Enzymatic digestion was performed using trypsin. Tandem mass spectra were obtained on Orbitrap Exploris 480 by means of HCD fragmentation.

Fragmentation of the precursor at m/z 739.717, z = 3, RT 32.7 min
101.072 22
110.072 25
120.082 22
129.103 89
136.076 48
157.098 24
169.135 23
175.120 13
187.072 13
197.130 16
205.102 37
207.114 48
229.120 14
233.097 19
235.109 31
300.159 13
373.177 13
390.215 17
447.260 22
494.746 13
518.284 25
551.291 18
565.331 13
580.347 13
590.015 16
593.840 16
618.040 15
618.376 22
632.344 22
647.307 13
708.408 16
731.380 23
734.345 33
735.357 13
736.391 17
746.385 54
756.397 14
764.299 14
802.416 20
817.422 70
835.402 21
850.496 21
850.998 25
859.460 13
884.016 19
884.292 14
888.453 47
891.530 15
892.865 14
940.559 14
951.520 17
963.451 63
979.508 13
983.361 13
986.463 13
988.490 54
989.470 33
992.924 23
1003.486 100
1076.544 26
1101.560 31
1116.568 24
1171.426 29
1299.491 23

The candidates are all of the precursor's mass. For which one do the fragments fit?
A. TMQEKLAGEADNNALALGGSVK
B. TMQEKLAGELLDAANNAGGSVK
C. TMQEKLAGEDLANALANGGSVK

TMQEKLAGELLDAANNAGGSVK, candidate B. Matched b and y ions stand at 7 for A, 16 for B and 8 for C.

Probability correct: 99%
Marked peaks: 101.072 (immonium Q), 129.103 (y1-18), 205.102 (a2), 233.097 (b2), 300.159 (internal GEL), 447.260 (y5), 494.746 (b9^2), 551.291 (b10^2), 632.344 (y7), 731.380 (b6), 735.357 (y16-17^2), 736.391 (b14^2), 746.385 (y8), 802.416 (b7), 817.422 (y9), 888.453 (y10), 986.463 (b20^2), 988.490 (b9), 1003.486 (y11), 1101.560 (b10), 1116.568 (y12)
Looks chimeric with: PVTLVKERFPSKVGEVILGATSEQGGTR, charge 4, m/z 739.67; its peaks: 175.120 (y1), 197.130 (b2), 390.215 (y4), 734.345 (y7), 835.402 (y8), 963.451 (y10), 1076.544 (y11)